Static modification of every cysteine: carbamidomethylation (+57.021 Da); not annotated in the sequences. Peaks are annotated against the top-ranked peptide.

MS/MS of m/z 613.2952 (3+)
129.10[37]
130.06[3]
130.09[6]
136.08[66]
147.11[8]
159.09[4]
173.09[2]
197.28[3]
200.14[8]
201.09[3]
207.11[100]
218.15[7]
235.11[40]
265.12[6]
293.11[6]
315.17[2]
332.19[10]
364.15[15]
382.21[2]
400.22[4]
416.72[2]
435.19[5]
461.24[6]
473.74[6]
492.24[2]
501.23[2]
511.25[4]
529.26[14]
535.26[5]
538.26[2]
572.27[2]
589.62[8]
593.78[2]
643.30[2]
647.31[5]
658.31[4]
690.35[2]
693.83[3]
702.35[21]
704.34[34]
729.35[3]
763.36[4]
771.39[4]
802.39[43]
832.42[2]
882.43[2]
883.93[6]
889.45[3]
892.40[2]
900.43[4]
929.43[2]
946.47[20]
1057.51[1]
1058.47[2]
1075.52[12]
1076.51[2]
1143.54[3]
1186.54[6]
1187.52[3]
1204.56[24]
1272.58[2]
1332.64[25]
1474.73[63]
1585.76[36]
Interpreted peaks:
- 129.10: y1-H2O
- 130.09: y1-NH3
- 136.08: imm Y
- 147.11: y1
- 159.09: imm W
- 173.09: internal EA-CO
- 200.14: y2-H2O
- 201.09: internal EA
- 207.11: a2
- 218.15: y2
- 235.11: b2
- 265.12: internal YE-CO
- 293.11: internal YE
- 315.17: y3-NH3
- 332.19: y3
- 364.15: b3
- 400.22: internal EAAK
- 416.72: y7^2
- 435.19: b4
- 461.24: y4
- 473.74: y9^2
- 492.24: y14^3
- 529.26: y10-H2O^2
- 535.26: y15^3
- 538.26: y10^2
- 589.62: y16^3
- 593.78: y11-H2O^2
- 647.31: y5
- 658.31: y12-NH3^2
- 693.83: y13-NH3^2
- 702.35: y13^2
- 704.34: y6
- 729.35: y14-NH3^2
- 763.36: b7
- 802.39: y15^2
- 832.42: y7
- 883.93: y16^2
- 889.45: y8
- 892.40: b8
- 929.43: y9-NH3
- 946.47: y9
- 1057.51: y10-H2O
- 1058.47: y10-NH3
- 1075.52: y10
- 1186.54: y11-H2O
- 1187.52: y11-NH3
- 1204.56: y11
- 1332.64: y12
- 1474.73: y14
- 1585.76: y15-H2O
Ranked matches:
  AYEAAKEEGGKGWENAK [0.99]
Modified residues: none | Chemical formula: C80H120N22O28 | Precursor mass error: -0.3 ppm | Explained intensity: 95% | Species: Sordaria macrospora | Measured neutral mass: 1836.864 Da | Order taken from the database: none

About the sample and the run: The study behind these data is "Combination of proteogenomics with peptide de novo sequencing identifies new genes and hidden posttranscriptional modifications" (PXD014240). Species: Sordaria macrospora. Sample details: strain: R19027 (wild type); genotype: wild type; genome: PRJNA391581; material: mycelium; time: 7 days; medium: BMM liquid medium; method: trypsin digestion, pH 8. Cleavage enzyme: trypsin.